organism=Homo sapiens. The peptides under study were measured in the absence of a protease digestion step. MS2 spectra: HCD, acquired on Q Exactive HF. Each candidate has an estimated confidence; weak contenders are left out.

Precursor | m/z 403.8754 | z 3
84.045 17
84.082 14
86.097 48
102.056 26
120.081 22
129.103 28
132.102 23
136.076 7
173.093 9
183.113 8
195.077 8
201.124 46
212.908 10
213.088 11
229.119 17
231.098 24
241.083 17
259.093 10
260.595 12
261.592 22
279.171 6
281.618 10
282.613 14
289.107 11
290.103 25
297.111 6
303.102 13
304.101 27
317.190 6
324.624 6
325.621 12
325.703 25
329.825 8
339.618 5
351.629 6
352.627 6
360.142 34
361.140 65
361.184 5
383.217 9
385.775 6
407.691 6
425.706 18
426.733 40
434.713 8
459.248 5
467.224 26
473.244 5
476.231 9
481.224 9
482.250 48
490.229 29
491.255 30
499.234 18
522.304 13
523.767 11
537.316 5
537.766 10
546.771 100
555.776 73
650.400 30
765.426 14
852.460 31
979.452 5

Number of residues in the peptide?
10 amino acid residues.

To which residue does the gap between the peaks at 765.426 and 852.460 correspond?
The interval measures 87.034 and matches serine (S), residue mass 87.032.

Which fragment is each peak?
132.102 → y1 +L
279.171 → y2 +F
522.304 → y4 +RS
650.400 → y5 +K
325.703 → y5^2
765.426 → y6 +D
383.217 → y6^2
852.460 → y7 +S
426.733 → y7^2
491.255 → y8^2 +E
555.776 → y9^2 +E
229.119 → b2 +VE
317.190 → y5-NH3^2
482.250 → y8-H2O^2
546.771 → y9-H2O^2
201.124 → a2
231.098 → int EE-CO
241.083 → int EE-H2O
259.093 → int EE
84.045 → imm(E-H2O)
84.082 → imm(K-NH3)
86.097 → imm(L/I)
102.056 → imm(E)
120.081 → imm(F)

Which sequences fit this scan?
VEESDKRSFL (99%)

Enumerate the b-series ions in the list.
b2.

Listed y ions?
y1, y2, y4, y5, y6, y7, y8 and y9.

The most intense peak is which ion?
m/z 546.771 is assigned as y9-H2O^2, that is, the last 9 residues (EESDKRSFL), charge 2+ after loss of water.